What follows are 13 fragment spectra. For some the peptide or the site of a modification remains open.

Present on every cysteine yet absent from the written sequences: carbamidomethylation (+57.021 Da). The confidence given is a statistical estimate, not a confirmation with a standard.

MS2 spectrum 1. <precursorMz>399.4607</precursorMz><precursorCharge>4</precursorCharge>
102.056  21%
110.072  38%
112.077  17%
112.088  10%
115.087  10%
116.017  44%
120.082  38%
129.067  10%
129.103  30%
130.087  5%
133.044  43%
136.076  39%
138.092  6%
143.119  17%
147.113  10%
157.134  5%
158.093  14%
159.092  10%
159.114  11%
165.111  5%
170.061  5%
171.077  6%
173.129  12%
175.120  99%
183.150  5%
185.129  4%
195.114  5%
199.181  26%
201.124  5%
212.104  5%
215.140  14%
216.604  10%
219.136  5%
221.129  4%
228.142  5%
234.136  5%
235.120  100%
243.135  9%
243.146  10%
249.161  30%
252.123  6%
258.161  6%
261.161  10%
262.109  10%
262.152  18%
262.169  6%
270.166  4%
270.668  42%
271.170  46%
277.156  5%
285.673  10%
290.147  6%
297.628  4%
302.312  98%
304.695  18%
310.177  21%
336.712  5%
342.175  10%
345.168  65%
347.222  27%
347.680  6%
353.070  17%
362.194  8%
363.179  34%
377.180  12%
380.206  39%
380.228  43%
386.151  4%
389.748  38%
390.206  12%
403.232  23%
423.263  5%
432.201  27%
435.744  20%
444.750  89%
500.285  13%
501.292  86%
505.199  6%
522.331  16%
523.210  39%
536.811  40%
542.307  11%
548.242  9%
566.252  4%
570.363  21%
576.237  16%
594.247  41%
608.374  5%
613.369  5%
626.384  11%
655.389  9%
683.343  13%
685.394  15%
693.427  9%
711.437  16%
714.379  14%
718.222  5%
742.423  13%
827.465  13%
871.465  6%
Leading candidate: HPQCALESLRLDR (prob. 0.99)
Explained peaks: 235.120 -> b(2), 175.120 -> y(1), 444.750 -> y(7)²⁺, 501.292 -> y(8)²⁺, 345.168 -> b(3)-H2O, 380.228 -> y(6)²⁺, 133.044 -> imm C(cam), 594.247 -> b(5), 536.811 -> y(9)²⁺, 523.210 -> b(4), 110.072 -> imm H, 363.179 -> b(3), 403.232 -> y(3), 102.056 -> imm E, 435.744 -> y(7)-H2O²⁺, 576.237 -> b(5)-H2O, 215.140 -> internal LE-CO, 158.093 -> y(1)-NH3, 742.423 -> y(6)-NH3, 173.129 -> internal SL-CO, 542.307 -> y(4)-NH3, 262.109 -> b(4)²⁺, 112.088 -> imm R-NH3, 243.135 -> internal LE, 655.389 -> y(5)-NH3, 505.199 -> b(4)-H2O, 871.465 -> y(7)-NH3, 290.147 -> y(2), 157.134 -> internal AL-CO, 201.124 -> internal SL, 336.712 -> y(5)²⁺, 185.129 -> internal AL, 386.151 -> internal PQC, 297.628 -> b(5)²⁺, 566.252 -> a(5)

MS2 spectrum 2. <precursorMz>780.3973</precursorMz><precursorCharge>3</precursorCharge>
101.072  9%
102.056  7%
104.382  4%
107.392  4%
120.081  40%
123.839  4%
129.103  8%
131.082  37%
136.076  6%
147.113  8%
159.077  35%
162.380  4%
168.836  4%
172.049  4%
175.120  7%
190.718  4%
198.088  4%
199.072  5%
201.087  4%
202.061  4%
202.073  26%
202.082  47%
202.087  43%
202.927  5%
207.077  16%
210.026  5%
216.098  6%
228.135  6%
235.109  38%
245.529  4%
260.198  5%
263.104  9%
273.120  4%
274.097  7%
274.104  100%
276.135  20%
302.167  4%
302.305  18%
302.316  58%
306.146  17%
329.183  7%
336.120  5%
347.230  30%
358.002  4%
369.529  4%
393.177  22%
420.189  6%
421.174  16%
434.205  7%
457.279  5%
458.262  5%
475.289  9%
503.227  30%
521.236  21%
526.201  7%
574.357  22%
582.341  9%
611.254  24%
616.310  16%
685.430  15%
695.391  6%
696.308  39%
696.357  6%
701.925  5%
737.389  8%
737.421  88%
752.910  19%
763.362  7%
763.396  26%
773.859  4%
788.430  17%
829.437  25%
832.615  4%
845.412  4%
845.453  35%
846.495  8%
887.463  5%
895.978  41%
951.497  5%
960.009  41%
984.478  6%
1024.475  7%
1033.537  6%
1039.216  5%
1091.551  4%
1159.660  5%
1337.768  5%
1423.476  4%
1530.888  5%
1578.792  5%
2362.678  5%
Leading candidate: SADFQTNACVTAARPVPQHIR (prob. 0.99)
Explained peaks: 274.104 -> b(3), 960.009 -> y(17)²⁺, 895.978 -> y(16)²⁺, 120.081 -> imm F, 131.082 -> a(2), 159.077 -> b(2), 845.453 -> y(15)²⁺, 393.177 -> a(4), 752.910 -> y(13)²⁺, 788.430 -> y(14)²⁺, 421.174 -> b(4), 101.072 -> imm Q, 846.495 -> y(7), 175.120 -> y(1), 1033.537 -> y(18)²⁺, 951.497 -> y(17)-NH3²⁺, 887.463 -> y(16)-NH3²⁺, 845.412 -> b(16)²⁺

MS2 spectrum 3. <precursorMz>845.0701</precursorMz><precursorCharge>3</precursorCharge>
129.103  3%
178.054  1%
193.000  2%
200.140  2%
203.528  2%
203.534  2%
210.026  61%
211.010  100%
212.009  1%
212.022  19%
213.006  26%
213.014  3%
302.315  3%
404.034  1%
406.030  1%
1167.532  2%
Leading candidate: AKEAAALGSHGSCSTEVEKDTQEK (prob. 0.60)
Explained peaks: 129.103 -> y(1)-H2O, 200.140 -> b(2), 1167.532 -> y(22)²⁺

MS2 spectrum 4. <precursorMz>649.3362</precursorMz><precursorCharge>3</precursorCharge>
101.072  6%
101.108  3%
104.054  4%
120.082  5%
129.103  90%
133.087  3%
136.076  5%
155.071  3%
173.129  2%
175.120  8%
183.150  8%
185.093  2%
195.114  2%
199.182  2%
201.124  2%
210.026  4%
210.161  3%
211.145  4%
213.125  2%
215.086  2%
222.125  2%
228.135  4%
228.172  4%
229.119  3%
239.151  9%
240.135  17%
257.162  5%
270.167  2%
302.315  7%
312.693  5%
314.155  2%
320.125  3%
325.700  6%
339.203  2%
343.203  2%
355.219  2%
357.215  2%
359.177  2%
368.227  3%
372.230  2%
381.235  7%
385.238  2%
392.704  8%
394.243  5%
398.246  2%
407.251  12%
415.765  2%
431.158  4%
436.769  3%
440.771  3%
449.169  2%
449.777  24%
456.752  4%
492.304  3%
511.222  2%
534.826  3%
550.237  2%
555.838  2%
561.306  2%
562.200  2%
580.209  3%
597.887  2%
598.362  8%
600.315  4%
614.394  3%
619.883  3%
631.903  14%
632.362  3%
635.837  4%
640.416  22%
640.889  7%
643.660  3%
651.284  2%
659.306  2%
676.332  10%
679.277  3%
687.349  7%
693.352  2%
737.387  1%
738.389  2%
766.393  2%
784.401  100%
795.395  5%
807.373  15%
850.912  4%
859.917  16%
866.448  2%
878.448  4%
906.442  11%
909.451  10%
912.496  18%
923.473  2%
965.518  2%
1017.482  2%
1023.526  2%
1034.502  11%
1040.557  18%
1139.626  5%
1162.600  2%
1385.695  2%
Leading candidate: KVEGFDMVQKPSYYVR (prob. 0.99)
Explained peaks: 784.401 -> y(6), 912.496 -> y(7), 1040.557 -> y(8), 859.917 -> y(14)²⁺, 807.373 -> b(7), 906.442 -> b(8), 1034.502 -> b(9), 676.332 -> b(6), 909.451 -> y(15)²⁺, 175.120 -> y(1), 392.704 -> y(6)²⁺, 687.349 -> y(5), 101.072 -> imm Q, 120.082 -> imm F, 1139.626 -> y(9), 136.076 -> imm Y, 257.162 -> y(2)-NH3, 795.395 -> y(13)²⁺, 878.448 -> a(8), 104.054 -> imm M, 228.135 -> internal VQ, 456.752 -> y(7)²⁺, 600.315 -> y(4), 228.172 -> b(2), 850.912 -> y(14)-H2O²⁺, 211.145 -> b(2)-NH3, 635.837 -> y(10)²⁺, 643.660 -> precursor-NH3³⁺, 210.161 -> b(2)-H2O, 320.125 -> internal GFD, 101.108 -> a(1), 229.119 -> internal VE, 357.215 -> b(3), 1023.526 -> y(8)-NH3, 339.203 -> b(3)-H2O, 449.169 -> internal EGFD, 766.393 -> y(6)-H2O, 693.352 -> y(11)²⁺, 561.306 -> b(5), 1162.600 -> b(10), 1385.695 -> y(11), 511.222 -> internal PSYY, 359.177 -> internal MVQ, 201.124 -> internal VE-CO, 1017.482 -> b(9)-NH3, 185.093 -> internal PS, 659.306 -> b(6)-NH3

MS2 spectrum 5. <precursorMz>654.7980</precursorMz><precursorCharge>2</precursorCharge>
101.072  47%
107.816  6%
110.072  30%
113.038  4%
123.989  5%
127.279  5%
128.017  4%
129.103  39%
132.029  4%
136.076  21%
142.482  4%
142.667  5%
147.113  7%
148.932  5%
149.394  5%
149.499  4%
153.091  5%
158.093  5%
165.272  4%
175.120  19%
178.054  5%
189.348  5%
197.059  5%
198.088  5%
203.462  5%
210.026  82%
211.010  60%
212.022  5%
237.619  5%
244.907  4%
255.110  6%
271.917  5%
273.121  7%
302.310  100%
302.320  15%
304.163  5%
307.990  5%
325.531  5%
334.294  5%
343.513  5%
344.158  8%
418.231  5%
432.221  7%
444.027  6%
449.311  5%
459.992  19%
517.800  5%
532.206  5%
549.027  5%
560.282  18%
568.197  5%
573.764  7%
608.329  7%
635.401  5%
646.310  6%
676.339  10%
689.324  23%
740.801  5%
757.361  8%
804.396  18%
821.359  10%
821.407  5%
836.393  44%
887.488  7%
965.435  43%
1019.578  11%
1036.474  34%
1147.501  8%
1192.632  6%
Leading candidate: GSQAEFEQQER (prob. 0.99)
Explained peaks: 101.072 -> imm Q, 836.393 -> y(6), 965.435 -> y(7), 1036.474 -> y(8), 689.324 -> y(5), 175.120 -> y(1), 560.282 -> y(4), 344.158 -> b(4), 1147.501 -> y(9)-NH3, 273.121 -> b(3), 432.221 -> y(3), 573.764 -> y(9)-H2O²⁺, 255.110 -> b(3)-H2O, 158.093 -> y(1)-NH3, 304.163 -> y(2)

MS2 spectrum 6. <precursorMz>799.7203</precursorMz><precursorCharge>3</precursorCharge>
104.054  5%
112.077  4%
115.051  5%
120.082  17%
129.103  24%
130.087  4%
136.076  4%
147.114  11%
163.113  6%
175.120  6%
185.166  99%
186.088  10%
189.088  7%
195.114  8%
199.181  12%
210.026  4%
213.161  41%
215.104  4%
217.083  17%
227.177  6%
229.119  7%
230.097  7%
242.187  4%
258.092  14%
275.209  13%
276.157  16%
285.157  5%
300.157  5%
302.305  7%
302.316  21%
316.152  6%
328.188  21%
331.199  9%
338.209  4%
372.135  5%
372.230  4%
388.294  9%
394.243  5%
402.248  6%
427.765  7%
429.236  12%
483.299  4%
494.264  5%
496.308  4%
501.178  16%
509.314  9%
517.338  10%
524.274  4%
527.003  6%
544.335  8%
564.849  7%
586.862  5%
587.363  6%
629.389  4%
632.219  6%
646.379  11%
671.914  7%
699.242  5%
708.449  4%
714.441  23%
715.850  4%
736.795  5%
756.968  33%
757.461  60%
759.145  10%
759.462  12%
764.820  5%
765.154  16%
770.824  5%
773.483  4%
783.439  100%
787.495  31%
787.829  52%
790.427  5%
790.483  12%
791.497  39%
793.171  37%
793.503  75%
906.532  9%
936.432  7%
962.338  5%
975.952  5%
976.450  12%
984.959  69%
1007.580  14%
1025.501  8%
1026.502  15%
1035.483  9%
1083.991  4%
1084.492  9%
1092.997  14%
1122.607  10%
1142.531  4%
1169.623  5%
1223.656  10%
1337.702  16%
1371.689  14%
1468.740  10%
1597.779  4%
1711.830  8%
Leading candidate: IVDTPCNEMNTDTFLEEIKK (prob. 0.99)
Explained peaks: 185.166 -> a(2), 984.959 -> y(16)²⁺, 213.161 -> b(2), 129.103 -> y(1)-H2O, 328.188 -> b(3), 120.082 -> imm F, 1337.702 -> y(11), 501.178 -> internal PCNE, 1007.580 -> y(8), 1092.997 -> y(18)²⁺, 275.209 -> y(2), 429.236 -> b(4), 976.450 -> y(16)-NH3²⁺, 759.462 -> y(6), 147.114 -> y(1), 646.379 -> y(5), 517.338 -> y(4), 1468.740 -> y(12), 1122.607 -> y(9), 1223.656 -> y(10), 1035.483 -> y(17)²⁺, 1084.492 -> y(18)-NH3²⁺, 388.294 -> y(3), 906.532 -> y(7), 1711.830 -> y(14), 936.432 -> y(15)²⁺, 316.152 -> internal VDT, 632.219 -> internal PCNEM, 372.135 -> internal PCN, 975.952 -> y(16)-H2O²⁺, 104.054 -> imm M, 1597.779 -> y(13), 1142.531 -> y(19)²⁺, 130.087 -> y(1)-NH3, 1083.991 -> y(18)-H2O²⁺

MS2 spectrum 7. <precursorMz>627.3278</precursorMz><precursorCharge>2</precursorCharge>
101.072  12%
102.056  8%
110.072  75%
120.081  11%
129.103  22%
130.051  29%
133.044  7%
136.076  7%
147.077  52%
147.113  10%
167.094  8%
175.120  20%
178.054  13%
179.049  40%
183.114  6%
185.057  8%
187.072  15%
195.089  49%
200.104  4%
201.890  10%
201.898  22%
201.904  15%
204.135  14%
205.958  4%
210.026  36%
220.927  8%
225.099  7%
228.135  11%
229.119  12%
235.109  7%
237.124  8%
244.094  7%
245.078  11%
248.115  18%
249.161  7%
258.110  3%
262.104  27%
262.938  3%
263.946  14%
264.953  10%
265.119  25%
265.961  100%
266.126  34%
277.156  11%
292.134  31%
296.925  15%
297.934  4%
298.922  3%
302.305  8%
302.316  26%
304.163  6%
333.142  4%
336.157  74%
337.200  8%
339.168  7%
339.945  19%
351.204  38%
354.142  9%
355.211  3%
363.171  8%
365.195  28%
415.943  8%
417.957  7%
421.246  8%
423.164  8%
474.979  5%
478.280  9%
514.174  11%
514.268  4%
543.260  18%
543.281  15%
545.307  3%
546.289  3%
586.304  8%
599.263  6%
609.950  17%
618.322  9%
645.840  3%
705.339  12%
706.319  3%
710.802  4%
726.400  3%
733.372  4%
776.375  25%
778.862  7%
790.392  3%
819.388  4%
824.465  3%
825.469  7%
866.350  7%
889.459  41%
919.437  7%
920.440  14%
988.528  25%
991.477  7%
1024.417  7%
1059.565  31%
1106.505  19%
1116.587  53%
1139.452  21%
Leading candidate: HGAVLACAEVAR (prob. 0.99)
Explained peaks: 110.072 -> imm H, 1116.587 -> y(11), 195.089 -> b(2), 889.459 -> y(8), 266.126 -> b(3), 1059.565 -> y(10), 365.195 -> b(4), 776.375 -> y(7), 988.528 -> y(9), 175.120 -> y(1), 248.115 -> b(3)-H2O, 705.339 -> y(6), 228.135 -> internal GAV, 618.322 -> precursor-H2O²⁺, 478.280 -> b(5), 337.200 -> a(4), 167.094 -> a(2), 102.056 -> imm E, 133.044 -> imm C(cam), 545.307 -> y(5)

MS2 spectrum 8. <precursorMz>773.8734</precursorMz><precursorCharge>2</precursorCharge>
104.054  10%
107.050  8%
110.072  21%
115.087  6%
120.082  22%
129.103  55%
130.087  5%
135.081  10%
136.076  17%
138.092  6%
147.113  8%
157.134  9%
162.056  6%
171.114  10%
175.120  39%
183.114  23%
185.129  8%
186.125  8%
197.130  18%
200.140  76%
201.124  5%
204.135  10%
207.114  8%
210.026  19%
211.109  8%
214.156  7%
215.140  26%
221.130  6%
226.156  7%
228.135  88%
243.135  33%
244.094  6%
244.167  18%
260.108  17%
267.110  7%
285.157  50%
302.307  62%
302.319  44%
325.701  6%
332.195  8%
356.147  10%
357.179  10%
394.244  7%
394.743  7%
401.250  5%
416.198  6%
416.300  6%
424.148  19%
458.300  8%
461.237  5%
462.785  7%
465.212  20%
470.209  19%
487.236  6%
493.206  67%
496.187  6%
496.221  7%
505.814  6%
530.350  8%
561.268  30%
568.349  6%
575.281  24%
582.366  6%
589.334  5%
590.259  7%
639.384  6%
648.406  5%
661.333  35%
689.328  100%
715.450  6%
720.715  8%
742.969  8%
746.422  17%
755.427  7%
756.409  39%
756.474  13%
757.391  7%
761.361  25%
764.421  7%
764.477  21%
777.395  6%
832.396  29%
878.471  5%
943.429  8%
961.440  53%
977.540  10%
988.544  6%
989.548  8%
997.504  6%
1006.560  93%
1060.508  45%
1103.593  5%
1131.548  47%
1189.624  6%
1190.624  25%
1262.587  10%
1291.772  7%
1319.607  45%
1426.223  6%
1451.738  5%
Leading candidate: NLGMAVEAWNEQGK (prob. 0.99)
Explained peaks: 228.135 -> b(2), 200.140 -> a(2), 129.103 -> y(1)-H2O, 961.440 -> y(8), 285.157 -> b(3), 1131.548 -> y(10), 1319.607 -> y(12), 1060.508 -> y(9), 832.396 -> y(7), 761.361 -> y(6), 575.281 -> y(5), 470.209 -> b(5)-NH3, 260.108 -> internal GMA, 204.135 -> y(2), 1262.587 -> y(11), 104.054 -> imm M, 211.109 -> b(2)-NH3, 147.113 -> y(1), 943.429 -> y(8)-H2O, 332.195 -> y(3), 186.125 -> y(2)-H2O, 487.236 -> b(5), 416.198 -> b(4), 130.087 -> y(1)-NH3, 461.237 -> y(4)

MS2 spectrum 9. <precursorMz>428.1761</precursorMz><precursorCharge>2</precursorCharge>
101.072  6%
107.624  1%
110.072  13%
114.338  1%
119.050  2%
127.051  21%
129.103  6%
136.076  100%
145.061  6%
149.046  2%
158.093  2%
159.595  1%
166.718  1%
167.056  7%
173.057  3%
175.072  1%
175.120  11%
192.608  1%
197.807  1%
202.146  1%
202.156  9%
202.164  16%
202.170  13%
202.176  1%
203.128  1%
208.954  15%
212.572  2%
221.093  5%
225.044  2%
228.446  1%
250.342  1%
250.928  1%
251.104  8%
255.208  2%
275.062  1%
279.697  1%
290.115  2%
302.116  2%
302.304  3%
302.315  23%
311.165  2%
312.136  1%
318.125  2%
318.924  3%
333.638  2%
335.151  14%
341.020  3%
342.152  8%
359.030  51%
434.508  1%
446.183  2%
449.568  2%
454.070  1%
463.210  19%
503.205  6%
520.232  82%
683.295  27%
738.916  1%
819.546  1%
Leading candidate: GDYGQCR (prob. 0.99)
Explained peaks: 136.076 -> imm Y, 520.232 -> y(4), 683.295 -> y(5), 463.210 -> y(3), 335.151 -> y(2), 175.120 -> y(1), 342.152 -> y(5)²⁺, 145.061 -> a(2), 101.072 -> imm Q, 503.205 -> y(4)-NH3, 221.093 -> internal YG, 173.057 -> b(2), 446.183 -> y(3)-NH3, 318.125 -> y(2)-NH3, 158.093 -> y(1)-NH3, 333.638 -> y(5)-NH3²⁺

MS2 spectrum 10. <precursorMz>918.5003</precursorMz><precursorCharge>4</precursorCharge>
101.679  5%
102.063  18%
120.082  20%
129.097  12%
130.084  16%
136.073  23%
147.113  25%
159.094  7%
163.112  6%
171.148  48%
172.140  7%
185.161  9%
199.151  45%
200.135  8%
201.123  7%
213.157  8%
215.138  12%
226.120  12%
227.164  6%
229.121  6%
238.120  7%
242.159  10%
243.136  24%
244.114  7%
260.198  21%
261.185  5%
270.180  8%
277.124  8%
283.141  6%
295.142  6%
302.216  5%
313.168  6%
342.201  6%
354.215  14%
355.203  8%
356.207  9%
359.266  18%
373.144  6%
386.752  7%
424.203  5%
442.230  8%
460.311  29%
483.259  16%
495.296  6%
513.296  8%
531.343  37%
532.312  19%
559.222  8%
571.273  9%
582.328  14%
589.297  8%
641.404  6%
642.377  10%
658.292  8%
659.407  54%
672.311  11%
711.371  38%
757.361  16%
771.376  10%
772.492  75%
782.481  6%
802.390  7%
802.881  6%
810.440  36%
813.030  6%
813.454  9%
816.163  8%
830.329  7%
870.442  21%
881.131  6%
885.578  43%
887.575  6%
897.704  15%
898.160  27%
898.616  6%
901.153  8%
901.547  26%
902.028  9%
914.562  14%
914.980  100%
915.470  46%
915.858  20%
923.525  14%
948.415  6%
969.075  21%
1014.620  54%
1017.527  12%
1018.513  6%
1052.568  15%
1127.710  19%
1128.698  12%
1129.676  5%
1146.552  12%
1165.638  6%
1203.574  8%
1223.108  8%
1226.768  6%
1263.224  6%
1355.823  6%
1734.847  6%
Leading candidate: VVAGDEWLFEGPGTYIPQKEVEVIEIIQATVIK (prob. 0.99)
Explained peaks: 772.492 -> y(7), 659.407 -> y(6), 1014.620 -> y(9), 171.148 -> a(2), 885.578 -> y(8), 711.371 -> internal PQKEVE, 531.343 -> y(5), 460.311 -> y(4), 147.113 -> y(1), 243.136 -> internal IE, 136.073 -> imm Y, 969.075 -> y(17)²⁺, 870.442 -> b(8), 260.198 -> y(2), 120.082 -> imm F, 1127.710 -> y(10), 359.266 -> y(3), 757.361 -> b(7), 130.084 -> y(1)-NH3, 483.259 -> internal PQKE, 582.328 -> internal PQKEV, 354.215 -> internal PQK, 226.120 -> internal PQ, 215.138 -> internal IE-CO, 1146.552 -> b(10), 642.377 -> y(6)-NH3, 571.273 -> b(6), 442.230 -> b(5), 1223.108 -> b(22)²⁺, 270.180 -> b(3), 1203.574 -> b(11), 159.094 -> imm W, 201.123 -> internal TV, 386.752 -> y(7)²⁺, 229.121 -> internal EV, 1263.224 -> y(23)²⁺, 342.201 -> internal EVI, 1226.768 -> y(11), 1734.847 -> b(16), 1355.823 -> y(12), 641.404 -> y(6)-H2O

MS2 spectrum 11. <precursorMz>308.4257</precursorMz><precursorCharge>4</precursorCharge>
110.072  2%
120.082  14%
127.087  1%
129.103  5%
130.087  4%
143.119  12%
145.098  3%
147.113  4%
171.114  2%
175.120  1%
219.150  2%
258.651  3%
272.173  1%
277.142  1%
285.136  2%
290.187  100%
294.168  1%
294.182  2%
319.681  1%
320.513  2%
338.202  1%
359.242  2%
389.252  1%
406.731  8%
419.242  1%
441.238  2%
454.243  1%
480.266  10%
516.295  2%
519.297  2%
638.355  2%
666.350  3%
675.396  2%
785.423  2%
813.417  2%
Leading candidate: TAVFHRPGAFK (prob. 0.99)
Explained peaks: 120.082 -> imm F, 480.266 -> y(8)²⁺, 406.731 -> y(7)²⁺, 129.103 -> y(1)-H2O, 147.113 -> y(1), 130.087 -> y(1)-NH3, 145.098 -> a(2), 519.297 -> y(5), 110.072 -> imm H, 675.396 -> y(6), 320.513 -> y(8)³⁺, 294.182 -> y(2), 441.238 -> internal FHR, 338.202 -> y(6)²⁺

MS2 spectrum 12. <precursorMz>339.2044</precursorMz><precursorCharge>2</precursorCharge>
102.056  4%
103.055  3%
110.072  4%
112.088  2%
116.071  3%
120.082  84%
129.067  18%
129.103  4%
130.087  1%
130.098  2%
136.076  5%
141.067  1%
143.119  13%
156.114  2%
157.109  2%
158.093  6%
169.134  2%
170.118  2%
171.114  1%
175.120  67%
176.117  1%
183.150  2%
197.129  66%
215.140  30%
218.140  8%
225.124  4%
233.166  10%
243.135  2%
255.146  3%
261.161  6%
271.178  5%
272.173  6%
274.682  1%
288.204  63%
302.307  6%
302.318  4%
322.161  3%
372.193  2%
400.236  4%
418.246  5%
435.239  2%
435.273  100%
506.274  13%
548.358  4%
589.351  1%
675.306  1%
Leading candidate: AGAFALK (prob. 0.50)
Explained peaks: 120.082 -> imm F, 129.067 -> b(2), 129.103 -> y(1)-H2O, 130.087 -> y(1)-NH3

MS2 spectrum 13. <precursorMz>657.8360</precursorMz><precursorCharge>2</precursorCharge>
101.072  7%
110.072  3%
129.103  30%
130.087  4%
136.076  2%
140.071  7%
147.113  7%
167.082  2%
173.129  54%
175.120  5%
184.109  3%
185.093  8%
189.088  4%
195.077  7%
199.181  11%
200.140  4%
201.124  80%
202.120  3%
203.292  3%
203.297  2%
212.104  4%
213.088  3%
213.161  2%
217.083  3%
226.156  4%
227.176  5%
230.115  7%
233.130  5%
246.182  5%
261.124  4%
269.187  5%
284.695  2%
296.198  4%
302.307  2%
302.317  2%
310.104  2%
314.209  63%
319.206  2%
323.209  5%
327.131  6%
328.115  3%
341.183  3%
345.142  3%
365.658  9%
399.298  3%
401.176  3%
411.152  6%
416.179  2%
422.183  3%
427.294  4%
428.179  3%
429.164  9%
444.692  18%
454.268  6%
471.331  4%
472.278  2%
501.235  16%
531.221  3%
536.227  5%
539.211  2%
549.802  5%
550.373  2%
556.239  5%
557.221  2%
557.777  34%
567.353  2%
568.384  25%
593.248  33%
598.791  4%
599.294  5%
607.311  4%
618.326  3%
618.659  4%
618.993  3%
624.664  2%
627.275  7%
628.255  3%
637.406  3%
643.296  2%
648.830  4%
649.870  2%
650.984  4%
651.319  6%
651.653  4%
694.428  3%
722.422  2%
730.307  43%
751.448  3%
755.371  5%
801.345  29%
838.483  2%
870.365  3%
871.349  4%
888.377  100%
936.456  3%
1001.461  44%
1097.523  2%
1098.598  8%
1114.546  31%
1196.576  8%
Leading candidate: TVLISAHGNSCR (prob. 0.99)
Explained peaks: 888.377 -> y(8), 201.124 -> b(2), 314.209 -> b(3), 173.129 -> a(2), 1001.461 -> y(9), 730.307 -> y(6), 557.777 -> y(10)²⁺, 593.248 -> y(5), 1114.546 -> y(10), 801.345 -> y(7), 444.692 -> y(8)²⁺, 501.235 -> y(9)²⁺, 199.181 -> internal LI-CO, 365.658 -> y(6)²⁺, 227.176 -> internal LI, 536.227 -> y(4), 175.120 -> y(1), 427.294 -> b(4), 607.311 -> y(11)²⁺, 296.198 -> b(3)-H2O, 648.830 -> precursor-H2O²⁺, 871.349 -> y(8)-NH3, 870.365 -> y(8)-H2O, 694.428 -> a(7), 422.183 -> y(3), 110.072 -> imm H, 399.298 -> a(4), 401.176 -> y(7)²⁺, 1097.523 -> y(10)-NH3, 722.422 -> b(7), 567.353 -> b(6)-H2O, 213.161 -> internal VL

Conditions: Species sampled: Bos taurus. Proteolysis was carried out with trypsin. For these measurements the instrument was Q Exactive.